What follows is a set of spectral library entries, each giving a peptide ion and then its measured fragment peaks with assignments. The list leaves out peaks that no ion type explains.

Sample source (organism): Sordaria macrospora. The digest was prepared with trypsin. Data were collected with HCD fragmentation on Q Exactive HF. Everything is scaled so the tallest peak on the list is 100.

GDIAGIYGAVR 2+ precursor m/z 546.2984
86.097 100 imm(L/I)
136.076 4 imm(Y)
143.118 2 internal GI-CO
157.134 3 internal IA-CO
171.113 2 internal GI
173.057 4 b2
175.120 11 y1
185.129 3 internal IA
221.093 1 internal YG
242.151 2 internal IAG
257.161 2 y2-NH3
258.146 5 a3
286.140 21 b3
292.129 2 internal YGA
385.221 2 y4-NH3
386.204 2 a5
396.191 1 b5-H2O
402.247 14 y4
414.200 6 b5
548.282 5 y5-NH3
565.311 37 y5
678.394 7 y6
735.417 49 y7
806.453 35 y8
ID confidence: 99%

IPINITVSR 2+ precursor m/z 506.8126
72.082 23 imm(V)
86.097 82 imm(L/I)
175.119 12 y1
183.149 100 a2
187.108 6 internal VS
211.145 42 b2
228.135 5 internal IN
245.126 5 y2-NH3
262.151 4 y2
325.187 27 internal PIN
361.218 6 y3
438.269 10 b4
462.268 38 y4
575.352 31 y5
689.394 100 y6
802.481 41 y7
899.520 25 y8
ID confidence: 99%

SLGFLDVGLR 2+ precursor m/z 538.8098
86.097 31 imm(L/I)
120.081 20 imm(F)
158.092 2 y1-NH3
173.129 100 a2
175.119 9 y1
177.102 10 internal GF-CO
201.124 26 b2
205.097 2 internal GF
258.146 10 b3
328.199 2 y3-NH3
345.226 6 y3
433.208 2 internal GFLD
444.293 29 y4
559.322 15 y5
672.402 18 y6
819.469 3 y7
876.495 35 y8
ID confidence: 99%

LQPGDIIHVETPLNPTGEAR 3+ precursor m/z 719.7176
175.118 9 y1
225.123 35 b2-NH3
237.134 9 internal HV
242.149 49 b2
246.157 11 y2
251.150 8 internal IH
270.108 43 internal PGD
383.193 64 internal PGDI
496.275 21 internal PGDII
630.320 66 y6
633.337 56 internal PGDIIH
710.858 24 y13++
949.487 8 y18-H2O++
954.502 61 y9
958.499 100 y18++
1055.546 44 y10
1184.588 77 y11
1283.658 61 y12
1420.715 68 y13
1533.786 11 y14
ID confidence: 99%

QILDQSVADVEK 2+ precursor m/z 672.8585
101.072 14 a1
129.102 25 y1-H2O
147.113 51 y1
214.156 100 a2
229.118 15 internal LD
242.150 19 b2
258.145 24 y2-H2O
276.156 23 y2
338.207 12 b3-NH3
452.249 10 b4-H2O
490.245 13 y4
561.291 21 y5
747.387 43 y7
990.475 43 y9
ID confidence: 99%